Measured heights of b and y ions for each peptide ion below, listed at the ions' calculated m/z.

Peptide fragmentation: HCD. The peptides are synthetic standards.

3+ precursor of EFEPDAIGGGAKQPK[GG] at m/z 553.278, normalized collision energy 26
261.156,0.030 (y1);
277.118,0.070 (b2);
358.208,0.230 (y2);
371.714,0.040 (y6++);
400.225,0.050 (y7++);
406.161,0.030 (b3);
428.735,0.140 (y8++);
485.277,0.050 (y9++);
486.267,0.020 (y3);
520.796,0.030 (y10++);
578.309,0.040 (y11++);
614.362,0.030 (y4);
626.836,1.000 (y12++);
685.399,0.020 (y5);
689.278,0.070 (b6);
691.357,0.080 (y13++);
742.421,0.030 (y6);
799.442,0.050 (y7);
802.362,0.010 (b7);
856.464,0.180 (y8);
969.548,0.020 (y9)

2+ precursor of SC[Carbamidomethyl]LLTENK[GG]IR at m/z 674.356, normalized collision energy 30
175.119,0.140 (y1);
248.070,0.650 (b2);
288.203,0.050 (y2);
361.154,0.440 (b3);
530.341,0.080 (y3);
575.286,0.030 (b5);
630.840,0.030 (y9++);
644.384,0.220 (y4);
773.426,0.320 (y5);
874.474,1.000 (y6);
987.558,0.680 (y7);
1100.642,0.400 (y8)

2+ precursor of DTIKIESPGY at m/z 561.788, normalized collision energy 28
182.081,0.470 (y1);
217.082,0.150 (b2);
239.103,0.070 (y2);
330.166,0.060 (b3);
336.155,1.000 (y3);
394.213,0.020 (b7++);
423.187,0.300 (y4);
442.740,0.010 (b8++);
458.261,0.220 (b4);
471.251,0.020 (b9++);
571.345,0.240 (b5);
665.314,0.020 (y6);
700.388,0.280 (b6);
787.420,0.570 (b7);
793.409,0.250 (y7);
906.493,0.220 (y8);
941.494,0.320 (b9)

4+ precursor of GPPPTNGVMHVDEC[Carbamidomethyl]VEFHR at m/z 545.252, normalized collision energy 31
155.081,0.490 (b2);
175.119,0.120 (y1);
252.134,0.050 (b3);
312.178,0.050 (y2);
424.198,0.030 (y6++);
459.246,0.130 (y3);
488.719,0.020 (y7++);
546.232,0.030 (y8++);
588.289,0.200 (y4);
595.767,0.060 (y9++);
642.958,0.180 (y16+++);
664.296,0.090 (y10++);
675.309,1.000 (y17+++);
687.357,0.090 (y5);
729.816,0.060 (y11++);
746.321,0.020 (b14++);
779.350,0.010 (y12++);
807.861,0.040 (y13++);
847.388,0.080 (y6);
864.883,0.120 (y14++);
915.406,0.160 (y15++);
963.933,0.130 (y16++);
976.431,0.080 (y7);
1091.458,0.270 (y8);
1190.526,0.070 (y9);
1327.585,0.020 (y10);
1458.625,0.020 (y11)

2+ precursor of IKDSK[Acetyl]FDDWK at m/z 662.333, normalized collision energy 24
147.113,0.120 (y1);
242.186,0.250 (b2);
333.192,0.950 (y2);
357.213,0.110 (b3);
444.245,0.010 (b4);
448.219,0.150 (y3);
563.246,0.070 (y4);
605.791,0.640 (y9++);
614.351,0.080 (b5);
710.314,0.150 (y5);
761.419,0.050 (b6);
876.446,0.120 (b7);
880.420,0.060 (y6);
967.452,0.190 (y7);
991.473,0.770 (b8);
1082.479,1.000 (y8);
1177.552,0.110 (b9);
1210.574,0.040 (y9)

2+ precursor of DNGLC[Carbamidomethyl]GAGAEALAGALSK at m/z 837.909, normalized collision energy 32
147.113,0.050 (y1);
230.077,0.390 (b2);
234.145,0.200 (y2);
287.099,1.000 (b3);
347.229,0.160 (y3);
400.183,0.170 (b4);
418.266,0.090 (y4);
475.287,0.370 (y5);
546.325,0.370 (y6);
560.213,0.030 (b5);
617.235,0.060 (b6);
638.322,0.060 (y14++);
659.409,0.190 (y7);
688.272,0.040 (b7);
694.864,0.020 (y15++);
730.446,0.240 (y8);
745.293,0.020 (b8);
816.331,0.010 (b9);
859.488,0.220 (y9);
930.525,0.130 (y10);
987.547,0.640 (y11);
1058.584,0.170 (y12);
1115.605,0.540 (y13);
1275.636,0.490 (y14);
1388.720,0.080 (y15);
1445.742,0.020 (y16)

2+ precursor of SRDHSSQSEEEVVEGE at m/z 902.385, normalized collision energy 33
148.060,0.040 (y1);
205.082,0.050 (y2);
334.124,0.030 (y3);
359.167,0.030 (b3);
433.193,0.020 (y4);
443.194,0.020 (b8++);
496.226,0.040 (b4);
507.715,0.080 (b9++);
572.237,0.250 (b10++);
583.258,0.030 (b5);
636.758,1.000 (b11++);
670.290,0.020 (b6);
686.292,0.370 (b12++);
735.826,0.070 (b13++);
798.349,0.060 (b7);
800.348,0.040 (b14++);
828.858,0.010 (b15++);
885.381,0.030 (b8);
1014.424,0.060 (b9);
1143.466,0.040 (b10);
1272.509,0.130 (b11);
1371.577,0.080 (b12);
1470.646,0.040 (b13)

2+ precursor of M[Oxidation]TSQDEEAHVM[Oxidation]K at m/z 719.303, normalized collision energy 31
147.113,0.110 (y1);
249.090,1.000 (b2);
294.148,0.440 (y2);
336.122,0.060 (b3);
393.217,0.280 (y3);
530.276,0.320 (y4);
595.261,0.300 (y10++);
601.313,0.240 (y5);
645.785,0.130 (y11++);
730.355,0.160 (y6);
859.398,0.260 (y7);
974.425,0.590 (y8);
1045.389,0.130 (b9);
1102.483,0.260 (y9);
1144.458,0.050 (b10);
1189.515,0.670 (y10);
1290.563,0.070 (y11)

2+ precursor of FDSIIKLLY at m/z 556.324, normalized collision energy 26
182.081,0.980 (y1);
263.103,0.890 (b2);
295.165,0.190 (y2);
350.135,0.300 (b3);
408.249,0.040 (y3);
409.245,0.060 (b7++);
425.276,0.030 (y7++);
463.219,0.140 (b4);
465.787,0.050 (b8++);
536.344,0.320 (y4);
576.303,0.100 (b5);
649.428,0.830 (y5);
704.398,0.050 (b6);
762.512,0.190 (y6);
817.482,0.490 (b7);
849.544,1.000 (y7);
930.566,0.700 (b8);
964.571,0.290 (y8)

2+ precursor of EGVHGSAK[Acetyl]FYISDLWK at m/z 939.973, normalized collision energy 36
147.113,0.920 (y1);
187.071,0.150 (b2);
333.192,0.920 (y2);
423.199,0.570 (b4);
446.276,0.450 (y3);
638.289,0.380 (b7);
648.335,0.430 (y5);
761.419,0.190 (y6);
808.395,0.730 (b8);
955.463,1.000 (b9);
1118.526,0.750 (b10);
1433.670,0.200 (b13)

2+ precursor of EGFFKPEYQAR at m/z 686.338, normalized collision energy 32
175.119,0.060 (y1);
187.071,0.090 (b2);
246.156,0.050 (y2);
334.140,0.180 (b3);
374.215,0.020 (y3);
382.190,0.030 (y6++);
446.238,0.070 (y7++);
481.208,0.030 (b4);
519.772,0.020 (y8++);
537.278,0.070 (y4);
593.306,0.020 (y9++);
621.817,0.040 (y10++);
666.321,0.030 (y5);
706.356,0.010 (b6);
763.373,1.000 (y6);
891.468,0.170 (y7);
1038.537,0.080 (y8)